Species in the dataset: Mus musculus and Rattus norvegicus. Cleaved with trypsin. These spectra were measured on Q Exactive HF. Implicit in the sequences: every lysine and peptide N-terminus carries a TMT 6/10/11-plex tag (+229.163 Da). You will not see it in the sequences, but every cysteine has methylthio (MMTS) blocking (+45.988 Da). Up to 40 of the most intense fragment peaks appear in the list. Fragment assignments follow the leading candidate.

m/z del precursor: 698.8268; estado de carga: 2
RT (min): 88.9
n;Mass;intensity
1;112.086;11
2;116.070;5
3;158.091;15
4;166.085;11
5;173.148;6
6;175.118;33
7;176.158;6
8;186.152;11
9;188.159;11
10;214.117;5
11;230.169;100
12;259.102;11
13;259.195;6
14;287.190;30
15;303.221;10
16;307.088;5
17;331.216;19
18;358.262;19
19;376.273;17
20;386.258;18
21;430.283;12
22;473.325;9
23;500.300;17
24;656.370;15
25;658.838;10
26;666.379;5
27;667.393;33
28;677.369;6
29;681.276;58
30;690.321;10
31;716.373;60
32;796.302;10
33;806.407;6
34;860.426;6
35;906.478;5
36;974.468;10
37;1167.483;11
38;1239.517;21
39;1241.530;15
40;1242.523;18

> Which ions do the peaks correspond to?
y(1) at 175.12, y(6) at 681.28, y(7) at 796.30, b(1) at 287.19, b(2) at 386.26, b(3) at 500.30, b(5) at 716.37, b(7) at 860.43, b(8) at 974.47, y(1)-NH3 at 158.09, y(2)-NH3 at 307.09, a(1) at 259.20, a(2) at 358.26, int. VN at 214.12, int. SGN at 259.10, Imm-R-NH3 at 112.09, tag ion at 230.17

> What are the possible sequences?
GVNTDSGNVCR
Chance of being right: 99%

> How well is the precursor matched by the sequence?
Calc. m/z 698.8292, error -3.4 ppm.

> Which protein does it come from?
Xaa-Pro dipeptidase (Pepd, Q5I0D7, Rattus norvegicus), residues 149 to 159.

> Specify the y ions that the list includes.
y1, y6 and y7.

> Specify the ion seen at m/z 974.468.
The peak at m/z 974.468 is b(8): the first 8 residues (GVNTDSGN), charge 1+.